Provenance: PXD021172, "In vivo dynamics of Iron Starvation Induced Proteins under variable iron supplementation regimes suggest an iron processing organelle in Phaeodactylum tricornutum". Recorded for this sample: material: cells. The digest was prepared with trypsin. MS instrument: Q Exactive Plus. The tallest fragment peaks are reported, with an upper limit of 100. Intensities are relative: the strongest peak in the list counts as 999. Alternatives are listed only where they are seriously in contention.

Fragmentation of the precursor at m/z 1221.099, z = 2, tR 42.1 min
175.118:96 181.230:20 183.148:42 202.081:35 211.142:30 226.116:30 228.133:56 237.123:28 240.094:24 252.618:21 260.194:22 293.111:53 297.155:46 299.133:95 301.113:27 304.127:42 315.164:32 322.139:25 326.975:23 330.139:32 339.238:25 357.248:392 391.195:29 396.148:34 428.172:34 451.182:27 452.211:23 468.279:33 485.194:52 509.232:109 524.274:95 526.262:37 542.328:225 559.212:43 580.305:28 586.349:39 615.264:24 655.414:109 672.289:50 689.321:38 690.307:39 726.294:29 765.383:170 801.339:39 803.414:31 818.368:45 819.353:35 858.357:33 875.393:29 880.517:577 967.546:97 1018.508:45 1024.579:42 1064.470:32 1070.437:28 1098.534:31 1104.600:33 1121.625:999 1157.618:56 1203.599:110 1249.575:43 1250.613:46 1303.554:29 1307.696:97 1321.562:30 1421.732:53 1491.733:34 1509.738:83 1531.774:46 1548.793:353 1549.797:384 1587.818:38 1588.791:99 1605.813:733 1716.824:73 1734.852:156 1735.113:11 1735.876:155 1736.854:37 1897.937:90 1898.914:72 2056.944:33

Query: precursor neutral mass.
Neutral mass = 2 × (m/z − 1.00728) = 2440.183 Da.

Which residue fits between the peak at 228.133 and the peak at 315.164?
They sit 87.031 apart, and that matches serine (S) (residue mass 87.032).

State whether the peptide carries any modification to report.
Yes. Modification list: carbamidomethylation on E12.

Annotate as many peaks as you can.
260.194	y(2) +LK
357.248	y(3) +P
542.328	y(5) +GQ
655.414	y(6) +L
880.517	y(8) +PQ
967.546	y(9) +S
1024.579	y(10) +G
1121.625	y(11) +P
1307.696	y(12) +E[Carbamidomethyl]
1421.732	y(13) +N
1605.813	y(15) +PS
803.414	y(15)^2+
1734.852	y(16) +E
1897.937	y(17) +Y
228.133	b(2) +LN
315.164	b(3) +S
339.238	y(3)-18
468.279	y(4)-17
1104.600	y(11)-17
1491.733	y(14)-17
1587.818	y(15)-18
1588.791	y(15)-17
1716.824	y(16)-18
1098.534	y(21)-18^2+
297.155	b(3)-18
526.262	b(6)-18
689.321	b(7)-18
690.307	b(7)-17
818.368	b(8)-18
819.353	b(8)-17
1303.554	b(12)-17
183.148	int. PL-28
202.081	int. NS
211.142	int. PL
226.116	int. PQ
293.111	int. YE
299.133	int. PSN
301.113	int. NE[Carbamidomethyl]
304.127	int. GTY-18
322.139	int. GTY
330.139	int. NSAG
451.182	int. GTYE
485.194	int. PSNE[Carbamidomethyl]
580.305	int. PGSPQL

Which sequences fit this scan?
1. LNSAGTYEPSNE[Carbamidomethyl]PGSPQLGQPLK, probable